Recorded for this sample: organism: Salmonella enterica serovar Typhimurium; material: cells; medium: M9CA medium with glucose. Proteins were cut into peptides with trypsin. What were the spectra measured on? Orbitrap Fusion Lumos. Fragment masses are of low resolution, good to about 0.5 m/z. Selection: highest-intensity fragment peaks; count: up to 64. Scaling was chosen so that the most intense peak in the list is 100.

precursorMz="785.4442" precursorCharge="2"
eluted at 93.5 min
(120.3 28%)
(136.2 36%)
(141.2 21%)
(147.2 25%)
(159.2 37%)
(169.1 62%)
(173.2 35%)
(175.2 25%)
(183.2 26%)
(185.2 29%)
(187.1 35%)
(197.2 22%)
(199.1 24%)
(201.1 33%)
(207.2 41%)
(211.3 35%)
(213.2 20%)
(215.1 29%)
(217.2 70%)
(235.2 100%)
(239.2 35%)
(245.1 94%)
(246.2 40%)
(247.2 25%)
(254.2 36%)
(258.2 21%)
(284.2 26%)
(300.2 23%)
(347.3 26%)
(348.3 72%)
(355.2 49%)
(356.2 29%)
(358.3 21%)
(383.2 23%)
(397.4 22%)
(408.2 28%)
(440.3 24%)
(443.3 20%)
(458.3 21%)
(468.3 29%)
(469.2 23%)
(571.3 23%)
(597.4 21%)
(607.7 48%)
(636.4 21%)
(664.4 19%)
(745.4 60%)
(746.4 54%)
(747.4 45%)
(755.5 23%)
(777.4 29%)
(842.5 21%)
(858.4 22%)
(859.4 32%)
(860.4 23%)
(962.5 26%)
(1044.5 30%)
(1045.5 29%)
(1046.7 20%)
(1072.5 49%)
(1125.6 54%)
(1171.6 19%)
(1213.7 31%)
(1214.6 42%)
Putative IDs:
1. LMLPAWLGAGTALQK - fairly high
Calculated monoisotopic mass: 1568.8749 Da
Explained intensity: 18%
Bond coverage: 6 of 14
Peak labels: {"147.2": "y1", "159.2": "imm(W)", "217.2": "a2", "245.1": "b2", "258.2": "y2-17", "358.3": "b3", "745.4": "y8", "858.4": "y9", "1044.5": "y10"}